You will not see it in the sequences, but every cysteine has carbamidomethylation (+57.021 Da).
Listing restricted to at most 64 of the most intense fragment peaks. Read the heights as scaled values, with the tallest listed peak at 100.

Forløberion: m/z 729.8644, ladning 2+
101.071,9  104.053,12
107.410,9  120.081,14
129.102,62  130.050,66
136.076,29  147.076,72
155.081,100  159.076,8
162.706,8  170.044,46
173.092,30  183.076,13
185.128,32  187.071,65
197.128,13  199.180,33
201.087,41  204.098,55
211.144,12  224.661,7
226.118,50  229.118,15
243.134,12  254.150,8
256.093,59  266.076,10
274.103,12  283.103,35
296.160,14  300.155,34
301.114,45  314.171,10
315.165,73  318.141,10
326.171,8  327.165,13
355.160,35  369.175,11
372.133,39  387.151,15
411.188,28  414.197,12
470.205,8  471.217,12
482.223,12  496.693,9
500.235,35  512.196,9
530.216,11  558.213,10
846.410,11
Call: EAIDALNGMLLNGQ
Confidence: 99%
Modified residues: none
Molecular formula: C61H103N17O22S
Monoisotopic mass: 1457.7184 Da
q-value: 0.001
From protein: Polyadenylate-binding protein, cytoplasmic and nuclear (PAB1, P04147)
Organism: Saccharomyces cerevisiae
Neutral mass: 1457.714 Da
Order not shown by the fragments: E1-A2, D4-A5, N7-L11
Peak annotations:
101.071,9[imm Q]  104.053,12[imm M]
107.410,9[n/a]  120.081,14[n/a]
129.102,62[n/a]  130.050,66[y1-NH3+]
136.076,29[n/a]  147.076,72[y1+]
155.081,100[n/a]  159.076,8[n/a]
162.706,8[n/a]  170.044,46[n/a]
173.092,30[a2+]  183.076,13[b2-H2O+]
185.128,32[n/a]  187.071,65[y2-NH3+]
197.128,13[n/a]  199.180,33[n/a]
201.087,41[b2+]  204.098,55[y2+]
211.144,12[n/a]  224.661,7[n/a]
226.118,50[n/a]  229.118,15[n/a]
243.134,12[n/a]  254.150,8[n/a]
256.093,59[n/a]  266.076,10[n/a]
274.103,12[n/a]  283.103,35[n/a]
296.160,14[b3-H2O+]  300.155,34[int AID]
301.114,45[y3-NH3+]  314.171,10[b3+]
315.165,73[n/a]  318.141,10[y3+]
326.171,8[n/a]  327.165,13[n/a]
355.160,35[n/a]  369.175,11[n/a]
372.133,39[n/a]  387.151,15[n/a]
411.188,28[b4-H2O+]  414.197,12[y4-NH3+]
470.205,8[n/a]  471.217,12[n/a]
482.223,12[b5-H2O+]  496.693,9[n/a]
500.235,35[b5+]  512.196,9[n/a]
530.216,11[n/a]  558.213,10[n/a]
846.410,11[y8+]

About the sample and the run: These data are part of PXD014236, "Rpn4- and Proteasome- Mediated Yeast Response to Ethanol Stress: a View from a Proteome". The sample was sourced from Saccharomyces cerevisiae. Conditions of this sample: medium: YPD. Proteolysis: trypsin. Source instrument: Q Exactive HF.